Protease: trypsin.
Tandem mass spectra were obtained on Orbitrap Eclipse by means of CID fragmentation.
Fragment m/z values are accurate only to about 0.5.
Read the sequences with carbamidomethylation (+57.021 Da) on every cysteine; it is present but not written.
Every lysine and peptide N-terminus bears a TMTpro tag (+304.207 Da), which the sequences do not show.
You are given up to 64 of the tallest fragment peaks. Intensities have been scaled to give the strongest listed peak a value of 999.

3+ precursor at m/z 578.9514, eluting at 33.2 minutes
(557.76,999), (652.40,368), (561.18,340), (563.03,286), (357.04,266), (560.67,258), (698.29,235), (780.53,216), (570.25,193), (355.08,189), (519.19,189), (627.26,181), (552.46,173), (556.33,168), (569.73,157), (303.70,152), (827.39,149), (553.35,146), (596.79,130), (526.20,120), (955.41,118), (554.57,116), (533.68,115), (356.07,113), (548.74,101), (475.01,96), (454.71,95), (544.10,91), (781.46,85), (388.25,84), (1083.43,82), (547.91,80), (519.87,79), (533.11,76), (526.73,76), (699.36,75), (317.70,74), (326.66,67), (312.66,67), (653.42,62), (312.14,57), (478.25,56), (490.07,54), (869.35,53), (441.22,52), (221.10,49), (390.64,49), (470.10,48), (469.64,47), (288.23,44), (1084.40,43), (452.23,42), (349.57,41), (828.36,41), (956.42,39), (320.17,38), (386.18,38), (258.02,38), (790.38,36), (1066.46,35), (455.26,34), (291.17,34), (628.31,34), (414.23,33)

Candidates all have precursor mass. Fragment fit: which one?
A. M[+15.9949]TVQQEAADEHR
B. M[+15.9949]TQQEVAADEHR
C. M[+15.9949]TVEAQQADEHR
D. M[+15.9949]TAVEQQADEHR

Answer: A (M[+15.9949]TVQQEAADEHR). Totals of matched b and y ions: 16 for A, 10 for B, 11 for C and 8 for D.

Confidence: 0.99
Fragment matches: y3 2+ (221.10); y2 (312.14); y7 2+ (414.23); y3 (441.22); b1 (452.23); y8 2+ (478.25); b6 2+ (519.19); y4 (556.33); y5 (627.26); y5 isotope (628.31); b3 (652.40); b3 isotope (653.42); y6 (698.29); y6 isotope (699.36); b4 (780.53); b4 isotope (781.46); y7 (827.39); y7 isotope (828.36); y8 (955.41); y8 isotope (956.42); y9-NH3 (1066.46); y9 (1083.43); y9 isotope (1084.40)